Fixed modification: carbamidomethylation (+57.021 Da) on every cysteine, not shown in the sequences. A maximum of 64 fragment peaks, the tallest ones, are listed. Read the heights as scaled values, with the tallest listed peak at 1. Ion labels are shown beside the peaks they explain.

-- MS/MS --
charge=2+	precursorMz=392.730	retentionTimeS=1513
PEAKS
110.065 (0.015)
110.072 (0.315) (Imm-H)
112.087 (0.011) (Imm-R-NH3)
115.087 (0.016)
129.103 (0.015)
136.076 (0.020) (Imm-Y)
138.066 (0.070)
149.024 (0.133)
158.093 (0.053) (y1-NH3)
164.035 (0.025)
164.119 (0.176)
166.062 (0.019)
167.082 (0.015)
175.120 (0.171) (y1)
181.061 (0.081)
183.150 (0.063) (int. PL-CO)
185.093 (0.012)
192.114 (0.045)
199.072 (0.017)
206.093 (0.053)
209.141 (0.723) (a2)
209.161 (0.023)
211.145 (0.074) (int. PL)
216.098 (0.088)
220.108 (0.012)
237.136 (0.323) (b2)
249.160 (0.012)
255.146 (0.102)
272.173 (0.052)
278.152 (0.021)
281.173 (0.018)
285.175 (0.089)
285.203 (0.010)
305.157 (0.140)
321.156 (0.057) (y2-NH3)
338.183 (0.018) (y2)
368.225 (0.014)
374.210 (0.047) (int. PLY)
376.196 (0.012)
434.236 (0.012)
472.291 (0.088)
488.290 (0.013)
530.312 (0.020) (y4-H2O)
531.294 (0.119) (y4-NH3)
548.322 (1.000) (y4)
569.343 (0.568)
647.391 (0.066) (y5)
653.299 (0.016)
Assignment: HVPLYR
Est. probability: 0.95
Molecular formula: C37H57N11O8 | Monoisotopic mass: 783.4392 Da | Explained intensity: 61% | Bond coverage: 4 of 5 | Measured neutral mass: 783.445 Da | Residues whose order the peaks leave open: P3-L4

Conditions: organism=Homo sapiens. Peptides were generated by digestion with trypsin. Fragmentation: HCD.